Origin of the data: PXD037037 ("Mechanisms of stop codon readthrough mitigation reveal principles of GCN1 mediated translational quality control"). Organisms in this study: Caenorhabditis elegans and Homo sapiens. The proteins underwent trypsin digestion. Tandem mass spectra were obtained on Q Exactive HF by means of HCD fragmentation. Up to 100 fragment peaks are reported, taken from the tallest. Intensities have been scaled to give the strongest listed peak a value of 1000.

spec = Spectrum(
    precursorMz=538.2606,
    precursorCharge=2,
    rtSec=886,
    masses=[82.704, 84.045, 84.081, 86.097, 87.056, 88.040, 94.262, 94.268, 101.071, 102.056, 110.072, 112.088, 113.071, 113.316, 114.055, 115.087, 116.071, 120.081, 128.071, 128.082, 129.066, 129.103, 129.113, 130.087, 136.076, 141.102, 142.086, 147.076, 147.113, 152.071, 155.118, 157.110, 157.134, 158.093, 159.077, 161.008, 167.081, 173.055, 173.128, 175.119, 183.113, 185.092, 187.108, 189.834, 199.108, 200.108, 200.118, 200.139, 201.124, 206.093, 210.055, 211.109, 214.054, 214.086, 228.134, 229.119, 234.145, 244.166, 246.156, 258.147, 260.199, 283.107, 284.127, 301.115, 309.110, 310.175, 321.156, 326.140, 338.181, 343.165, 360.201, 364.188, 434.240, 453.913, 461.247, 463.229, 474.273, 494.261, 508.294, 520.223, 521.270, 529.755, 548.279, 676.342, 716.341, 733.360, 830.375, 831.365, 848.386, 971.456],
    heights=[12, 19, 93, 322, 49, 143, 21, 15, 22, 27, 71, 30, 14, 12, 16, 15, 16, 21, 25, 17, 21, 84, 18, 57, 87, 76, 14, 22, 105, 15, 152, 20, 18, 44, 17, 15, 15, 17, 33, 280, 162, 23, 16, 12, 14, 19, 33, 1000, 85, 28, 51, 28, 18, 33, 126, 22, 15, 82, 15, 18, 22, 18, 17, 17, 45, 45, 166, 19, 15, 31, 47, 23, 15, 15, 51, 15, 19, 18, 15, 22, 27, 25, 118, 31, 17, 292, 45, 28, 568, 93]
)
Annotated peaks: a2 (200.139), y8 (848.386), imm. L/I (86.097), y7 (733.360), y1 (175.119), imm. D (88.040), b2 (228.134), y5 (548.279), ID-CO internal (201.124), y4 (461.247), a1 (87.056), y3 (360.201), y1-NH3 (158.093), y6 (676.342), b3 (343.165), imm. R-NH3 (112.088), y8-NH3 (831.365), b2-NH3 (211.109), ID internal (229.119), imm. Q (101.071), y1-H2O (157.110), imm. Q-NH3 (84.045), imm. R (129.113), DG internal (173.055), DGQ internal (301.115), y7-NH3 (716.341), y2 (246.156)
Rank 1: NIDGQSTNAR
Est. probability: 99%
Mods: none
Precursor error: +1.2 ppm
Share of listed intensity explained: 60%
Protein: Secreted protein (CELE_Y37D8A.19, Q9XWU9)
Location: 44-53
Species: Caenorhabditis elegans
Cleavage: one end was not made by the enzyme